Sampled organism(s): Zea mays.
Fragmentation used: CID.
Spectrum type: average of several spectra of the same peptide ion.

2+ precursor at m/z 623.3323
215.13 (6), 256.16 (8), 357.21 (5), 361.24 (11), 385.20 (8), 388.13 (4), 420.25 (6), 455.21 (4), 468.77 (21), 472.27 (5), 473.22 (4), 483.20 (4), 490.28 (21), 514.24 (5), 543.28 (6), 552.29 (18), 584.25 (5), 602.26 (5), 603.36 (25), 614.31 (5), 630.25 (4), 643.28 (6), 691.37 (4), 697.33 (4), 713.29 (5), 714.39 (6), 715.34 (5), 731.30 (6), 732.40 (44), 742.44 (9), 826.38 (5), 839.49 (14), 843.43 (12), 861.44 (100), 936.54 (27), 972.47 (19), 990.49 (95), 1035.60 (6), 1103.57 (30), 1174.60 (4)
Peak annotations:
m/z 361.24: y3
m/z 490.28: y4
m/z 603.36: y5
m/z 732.40: y6
m/z 861.44: y7
m/z 990.49: y8
m/z 1103.57: y9
m/z 552.29: y9^2
m/z 1174.60: y10
m/z 256.16: b3
m/z 385.20: b4
m/z 514.24: b5
m/z 643.28: b6
m/z 472.27: y4-18
m/z 714.39: y6-18
m/z 843.43: y7-18
m/z 972.47: y8-18
m/z 543.28: y9-18^2
m/z 357.21: a4
m/z 215.13: internal-TL
m/z 388.13: internal-EEE
m/z 473.22: internal-EIET
Sequence: AALEEEIETLK
Confidence: 0.99
Elemental formula: C54H92N12O21
Explained intensity: 76%
Bonds covered: 8 of 10
Residues the ladder does not order: T9-K11